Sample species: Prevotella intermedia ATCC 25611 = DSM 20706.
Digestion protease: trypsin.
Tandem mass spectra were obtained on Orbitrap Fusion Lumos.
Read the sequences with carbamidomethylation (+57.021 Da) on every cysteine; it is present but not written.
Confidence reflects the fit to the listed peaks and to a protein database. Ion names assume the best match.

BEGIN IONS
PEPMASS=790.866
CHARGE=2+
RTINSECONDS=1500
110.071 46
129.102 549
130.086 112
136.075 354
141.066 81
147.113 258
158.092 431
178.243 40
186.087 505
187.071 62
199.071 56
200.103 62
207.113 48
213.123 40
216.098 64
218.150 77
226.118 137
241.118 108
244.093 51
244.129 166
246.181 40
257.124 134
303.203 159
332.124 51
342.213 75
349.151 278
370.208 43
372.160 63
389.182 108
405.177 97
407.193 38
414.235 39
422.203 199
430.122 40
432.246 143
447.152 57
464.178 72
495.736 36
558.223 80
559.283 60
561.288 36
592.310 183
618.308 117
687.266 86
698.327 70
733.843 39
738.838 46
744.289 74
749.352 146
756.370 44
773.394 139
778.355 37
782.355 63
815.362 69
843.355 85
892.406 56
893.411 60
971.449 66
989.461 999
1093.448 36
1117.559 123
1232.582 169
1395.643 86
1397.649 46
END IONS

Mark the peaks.
147.113: y1, 246.181: y2, 303.203: y3, 432.246: y4, 561.288: y5, 618.308: y6, 749.352: y7, 892.406: y8, 989.461: y9, 1117.559: y10, 559.283: y10 2+, 1232.582: y11, 1395.643: y12, 698.327: y12 2+, 733.843: y13 2+, 186.087: b2, 349.151: b3, 464.178: b4, 129.102: y1-H2O, 130.086: y1-NH3, 414.235: y4-H2O, 971.449: y9-H2O, 332.124: b3-NH3, 447.152: b4-NH3, 815.362: b7-NH3, 158.092: a2, 782.355: precursor-NH3 2+, 187.071: int(GE), 213.123: int(PE[Methyl]-CO), 241.118: int(PE[Methyl]), 244.129: int(DK), 372.160: int(PE[Methyl]M), 407.193: int(YDK), 558.223: int(PE[Methyl]MGE), 687.266: int(PE[Methyl]MGEE), 136.075: immonium Y, 893.411: y8 M+1

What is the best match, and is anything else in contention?
  NAYDKPE[Methyl]MGEEGVK	strong, 90%

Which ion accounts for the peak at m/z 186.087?
The ion at m/z 186.087 is b2, corresponding to the first 2 residues (NA), charge 1+.

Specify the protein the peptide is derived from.
Fibronectin type-III domain-containing protein (CUB97_04805, A0A2M8M8V0), residues 323 to 336 (shared; other genes: 10).

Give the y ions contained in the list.
y1, y2, y3, y4, y5, y6, y7, y8, y9, y10, y11, y12 and y13.

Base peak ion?
Peak m/z 989.461 -> y9: the last 9 residues (PEMGEEGVK), charge 1+.